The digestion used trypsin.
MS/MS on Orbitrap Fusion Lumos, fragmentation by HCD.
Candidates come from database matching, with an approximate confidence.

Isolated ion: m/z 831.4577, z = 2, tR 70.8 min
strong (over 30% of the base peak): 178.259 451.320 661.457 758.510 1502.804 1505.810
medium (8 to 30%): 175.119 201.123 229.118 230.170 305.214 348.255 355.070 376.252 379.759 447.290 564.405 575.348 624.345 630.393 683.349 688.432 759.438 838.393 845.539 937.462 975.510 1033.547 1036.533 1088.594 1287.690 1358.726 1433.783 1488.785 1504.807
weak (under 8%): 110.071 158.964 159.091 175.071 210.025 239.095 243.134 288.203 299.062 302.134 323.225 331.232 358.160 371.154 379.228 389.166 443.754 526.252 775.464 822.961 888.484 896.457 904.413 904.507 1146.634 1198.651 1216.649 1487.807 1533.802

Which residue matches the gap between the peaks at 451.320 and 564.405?
A difference of 113.085 is observed; it matches leucine or isoleucine (L/I), residue mass 113.084.

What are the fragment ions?
451.32 -> y1 | 564.41 -> y2 | 661.46 -> y3 | 758.51 -> y4 | 845.54 -> y5 | 175.07 -> b2 | 389.17 -> b4 | 904.41 -> b8 | 371.15 -> b4-H2O | 302.13 -> internal SVD | 358.16 -> internal DLE | 159.09 -> Imm-W | 305.21 -> intact tag

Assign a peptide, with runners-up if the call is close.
{"SSVDLEWSPPLK(tmtpro)": "very high"}

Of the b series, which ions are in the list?
b2, b4 and b8.

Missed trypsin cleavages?
Count: 0.

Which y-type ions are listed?
y1, y2, y3, y4 and y5.